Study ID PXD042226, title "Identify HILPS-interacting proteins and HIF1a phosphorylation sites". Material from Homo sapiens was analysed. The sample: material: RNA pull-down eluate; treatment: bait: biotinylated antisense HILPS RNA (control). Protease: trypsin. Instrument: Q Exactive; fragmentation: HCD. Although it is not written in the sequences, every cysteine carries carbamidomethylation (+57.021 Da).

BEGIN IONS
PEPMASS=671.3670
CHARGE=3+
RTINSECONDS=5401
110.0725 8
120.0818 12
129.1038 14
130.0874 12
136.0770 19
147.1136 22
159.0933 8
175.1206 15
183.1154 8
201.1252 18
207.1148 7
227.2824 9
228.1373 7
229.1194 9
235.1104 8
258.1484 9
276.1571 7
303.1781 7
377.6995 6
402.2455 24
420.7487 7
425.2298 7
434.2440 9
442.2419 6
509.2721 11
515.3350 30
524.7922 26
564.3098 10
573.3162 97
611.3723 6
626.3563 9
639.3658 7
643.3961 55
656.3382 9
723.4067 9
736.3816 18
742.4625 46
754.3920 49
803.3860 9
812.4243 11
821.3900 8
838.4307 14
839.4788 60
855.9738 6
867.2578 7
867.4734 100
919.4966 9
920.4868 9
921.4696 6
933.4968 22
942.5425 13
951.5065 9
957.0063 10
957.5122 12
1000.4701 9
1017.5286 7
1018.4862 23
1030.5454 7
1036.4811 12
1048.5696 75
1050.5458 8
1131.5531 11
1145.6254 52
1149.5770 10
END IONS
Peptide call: VEGRPGASLPPLDLQALEK + a sodium ion in place of a proton (+21.982 Da) (site open), good, 90%
From protein: Pyruvate carboxylase, mitochondrial (PC, P11498)
Fragment ions:
147.1136 → y1+
276.1571 → y2+
838.4307 → y7+
951.5065 → y8+
1048.5696 → y9+
524.7922 → y9++
1145.6254 → y10+
573.3162 → y10++
957.0063 → y18++
229.1194 → b2+
442.2419 → b4+
754.3920 → b8+
377.6995 → b8++
867.4734 → b9+
434.2440 → b9++
656.3382 → b13++
812.4243 → b16++
933.4968 → b18++
129.1038 → y1-H2O+
130.0874 → y1-NH3+
1030.5454 → y9-H2O+
564.3098 → y10-H2O++
736.3816 → b8-H2O+
425.2298 → b9-H2O++
201.1252 → a2+
258.1484 → a3+
839.4788 → a9+
957.5122 → y18++ iso1